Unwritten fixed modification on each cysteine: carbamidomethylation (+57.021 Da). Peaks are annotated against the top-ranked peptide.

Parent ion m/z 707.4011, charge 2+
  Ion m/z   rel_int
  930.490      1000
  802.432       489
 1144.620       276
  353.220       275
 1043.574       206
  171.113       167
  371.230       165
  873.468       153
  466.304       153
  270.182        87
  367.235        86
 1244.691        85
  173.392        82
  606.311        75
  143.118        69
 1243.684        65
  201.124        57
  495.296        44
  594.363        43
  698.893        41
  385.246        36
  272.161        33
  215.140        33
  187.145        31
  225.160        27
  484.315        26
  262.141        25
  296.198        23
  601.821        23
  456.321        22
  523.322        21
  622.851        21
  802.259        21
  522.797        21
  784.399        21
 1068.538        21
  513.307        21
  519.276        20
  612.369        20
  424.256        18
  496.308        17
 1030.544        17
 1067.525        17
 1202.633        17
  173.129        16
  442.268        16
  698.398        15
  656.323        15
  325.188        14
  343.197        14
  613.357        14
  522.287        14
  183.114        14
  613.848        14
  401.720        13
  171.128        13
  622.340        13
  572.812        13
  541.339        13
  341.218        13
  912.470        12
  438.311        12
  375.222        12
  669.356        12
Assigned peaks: 262.141 y_2, 375.222 y_3, 519.276 y_5, 606.311 y_6, 802.432 y_8, 401.720 y_8++, 873.468 y_9, 930.490 y_10, 1043.574 y_11, 522.287 y_11++, 1144.620 y_12, 572.812 y_12++, 1243.684 y_13, 622.340 y_13++, 171.113 b_2, 270.182 b_3, 371.230 b_4, 484.315 b_5, 541.339 b_6, 612.369 b_7, 912.470 y_10-H2O, 353.220 b_4-H2O, 466.304 b_5-H2O, 523.322 b_6-H2O, 594.363 b_7-H2O, 143.118 a_2, 456.321 a_5, 698.398 precursor-H2O++, 698.893 precursor-NH3++, 173.129 internal VT-CO, 183.114 internal VT-H2O, 187.145 internal TI-CO, 201.124 internal VT, 215.140 internal TI, 272.161 internal TIG, 325.188 internal GAPV, 343.197 internal TIGA, 1244.691 y_13 iso1
Possible sequences:
- AVVTIGAPVSGSIDK (confidence 99%)
PTMs: none
Formula: C62H108N16O21
Calculated mass: 1412.7875 Da
Share of listed intensity explained: 86%
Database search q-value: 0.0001
Protein: Dihydrolipoamide acetyltransferase component of pyruvate dehydrogenase complex (pdhC2, A0A0D8FX82)
Location: 42-56
Species: Ferrimicrobium acidiphilum
Residues whose order the peaks leave open: A1-V2, P8-V9, G11-S12, D14-K15

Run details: Species of origin: Ferrimicrobium acidiphilum DSM 19497. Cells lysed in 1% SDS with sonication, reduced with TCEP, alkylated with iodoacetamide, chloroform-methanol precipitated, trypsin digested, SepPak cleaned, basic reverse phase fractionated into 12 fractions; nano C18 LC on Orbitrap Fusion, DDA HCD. The sample: run type: fraction series; strain: DSM 19497; material: cells; fraction: basic reverse phase fraction 09. Digestion: trypsin. Instrument: Orbitrap Fusion; fragmentation: HCD.